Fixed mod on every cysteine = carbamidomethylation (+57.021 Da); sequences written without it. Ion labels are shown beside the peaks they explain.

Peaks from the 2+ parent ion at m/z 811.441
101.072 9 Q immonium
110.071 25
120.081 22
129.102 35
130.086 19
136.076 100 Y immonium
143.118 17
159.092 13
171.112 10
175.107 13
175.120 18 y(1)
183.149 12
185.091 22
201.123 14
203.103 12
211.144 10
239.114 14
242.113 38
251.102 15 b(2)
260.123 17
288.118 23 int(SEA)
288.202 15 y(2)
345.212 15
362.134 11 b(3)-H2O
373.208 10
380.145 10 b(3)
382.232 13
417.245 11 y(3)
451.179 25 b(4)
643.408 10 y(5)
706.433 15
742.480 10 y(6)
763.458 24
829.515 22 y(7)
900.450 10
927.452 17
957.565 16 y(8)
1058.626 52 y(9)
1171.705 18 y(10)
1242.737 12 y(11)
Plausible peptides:
* YSEAITQSVLIELR	0.99
Modifications: none
Theoretical neutral mass: 1620.8723 Da
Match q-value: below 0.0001

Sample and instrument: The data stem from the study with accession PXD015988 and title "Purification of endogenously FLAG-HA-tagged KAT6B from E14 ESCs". The biological material was derived from Mus musculus. The protease here was trypsin. Tandem mass spectra were obtained on Orbitrap Fusion Lumos by means of HCD fragmentation.